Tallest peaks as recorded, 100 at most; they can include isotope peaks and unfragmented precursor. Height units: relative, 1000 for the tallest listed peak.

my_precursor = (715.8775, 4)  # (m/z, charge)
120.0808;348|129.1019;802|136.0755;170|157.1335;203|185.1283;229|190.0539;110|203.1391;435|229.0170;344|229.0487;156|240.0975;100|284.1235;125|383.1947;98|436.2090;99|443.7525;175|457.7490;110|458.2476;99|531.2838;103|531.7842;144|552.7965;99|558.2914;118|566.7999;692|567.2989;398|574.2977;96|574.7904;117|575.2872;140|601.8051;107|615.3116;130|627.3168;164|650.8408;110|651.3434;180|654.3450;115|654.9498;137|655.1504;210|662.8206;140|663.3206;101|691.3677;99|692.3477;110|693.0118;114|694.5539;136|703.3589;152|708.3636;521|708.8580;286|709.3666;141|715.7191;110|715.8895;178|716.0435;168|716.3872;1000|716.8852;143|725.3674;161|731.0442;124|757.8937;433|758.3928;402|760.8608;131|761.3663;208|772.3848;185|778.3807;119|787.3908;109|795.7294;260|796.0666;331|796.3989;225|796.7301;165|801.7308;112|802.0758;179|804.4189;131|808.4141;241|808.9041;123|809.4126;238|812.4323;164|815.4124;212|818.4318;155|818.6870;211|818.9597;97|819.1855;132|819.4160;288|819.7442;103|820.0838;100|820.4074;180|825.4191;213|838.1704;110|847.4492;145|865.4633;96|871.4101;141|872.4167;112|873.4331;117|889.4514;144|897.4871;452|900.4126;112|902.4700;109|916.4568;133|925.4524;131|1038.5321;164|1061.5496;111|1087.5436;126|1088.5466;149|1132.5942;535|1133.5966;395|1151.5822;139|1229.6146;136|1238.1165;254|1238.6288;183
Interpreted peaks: y2 +LA at 203.14 | b2++ +KK at 129.10 | b7 at 815.41 | b8++ +V at 457.75 | b9 +F at 1061.55 | b9++ at 531.28 | b10 +A at 1132.59 | b10++ at 566.80 | b12++ +PA at 650.84 | b13++ +D at 708.36 | b14++ +V at 757.89 | b15++ +T at 808.41 | b17++ +SE at 916.46 | b19+++ +KD at 692.35 | b20++ +V at 1087.54 | b20+++ at 725.37 | b21++ +Q at 1151.58 | b22+++ +T at 801.73 | b23+++ +A at 825.42 | y2-H2O at 185.13 | y15-NH3++ at 772.38 | b10-NH3++ at 558.29 | PAD internal at 284.12 | PADV internal at 383.19 | imm. F at 120.08 | b8++ isotope at 458.25 | b10++ isotope at 567.30 | b14++ isotope at 758.39 | b10 isotope at 1133.60
ID: KKLGNNC(cam)VFAPADVTSEKDVQTALALA - high
Precursor mass error: +0.3 ppm; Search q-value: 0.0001; Species: Homo sapiens; Measured neutral mass: 2859.481 Da

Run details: Sampled organism(s): Homo sapiens. Sample conditions: material: frontal cortex; clinical group: Alzheimer's disease. Proteolysis: Lys-N. Mass spectrometer Orbitrap Eclipse, fragmentation HCD.